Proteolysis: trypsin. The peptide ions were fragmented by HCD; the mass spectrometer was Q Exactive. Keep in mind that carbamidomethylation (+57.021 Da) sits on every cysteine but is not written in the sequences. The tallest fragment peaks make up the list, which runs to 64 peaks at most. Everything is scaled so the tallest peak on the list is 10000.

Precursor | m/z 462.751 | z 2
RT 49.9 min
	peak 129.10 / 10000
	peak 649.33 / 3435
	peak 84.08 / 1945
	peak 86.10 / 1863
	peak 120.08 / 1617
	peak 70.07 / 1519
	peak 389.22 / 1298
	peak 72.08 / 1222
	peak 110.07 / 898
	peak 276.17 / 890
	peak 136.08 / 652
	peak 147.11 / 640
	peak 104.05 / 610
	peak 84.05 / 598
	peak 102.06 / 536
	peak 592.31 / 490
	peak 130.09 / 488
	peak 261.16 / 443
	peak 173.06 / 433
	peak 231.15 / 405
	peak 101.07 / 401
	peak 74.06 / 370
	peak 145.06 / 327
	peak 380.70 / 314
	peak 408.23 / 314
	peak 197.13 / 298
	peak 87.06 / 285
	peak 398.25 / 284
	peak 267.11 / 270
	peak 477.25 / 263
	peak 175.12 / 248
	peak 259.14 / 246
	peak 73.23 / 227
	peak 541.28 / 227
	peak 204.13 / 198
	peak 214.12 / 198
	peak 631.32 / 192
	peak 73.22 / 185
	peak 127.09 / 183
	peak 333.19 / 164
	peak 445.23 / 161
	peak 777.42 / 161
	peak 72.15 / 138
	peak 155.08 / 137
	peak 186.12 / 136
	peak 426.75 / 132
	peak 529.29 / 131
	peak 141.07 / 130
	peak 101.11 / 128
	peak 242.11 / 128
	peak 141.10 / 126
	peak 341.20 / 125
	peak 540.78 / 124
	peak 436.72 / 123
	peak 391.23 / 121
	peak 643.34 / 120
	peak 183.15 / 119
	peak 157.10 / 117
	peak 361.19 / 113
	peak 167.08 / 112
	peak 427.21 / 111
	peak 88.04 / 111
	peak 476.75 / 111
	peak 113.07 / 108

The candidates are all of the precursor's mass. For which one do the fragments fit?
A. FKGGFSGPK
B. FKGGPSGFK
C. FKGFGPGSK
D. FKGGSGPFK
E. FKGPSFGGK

Option E.

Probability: 99%
Identified fragments:
129.10	y1-18
649.33	y7
84.08	immonium K-17
120.08	immonium F
70.07	immonium P
389.22	y8^2+
276.17	b2
147.11	y1
592.31	y6
130.09	y1-17
261.16	y3
380.70	y8-17^2+
408.23	y4
477.25	y5-18
259.14	b5^2+
204.13	y2
631.32	y7-18
333.19	b3
777.42	y8
186.12	y2-18
101.11	immonium K
242.11	int GPS
361.19	b7^2+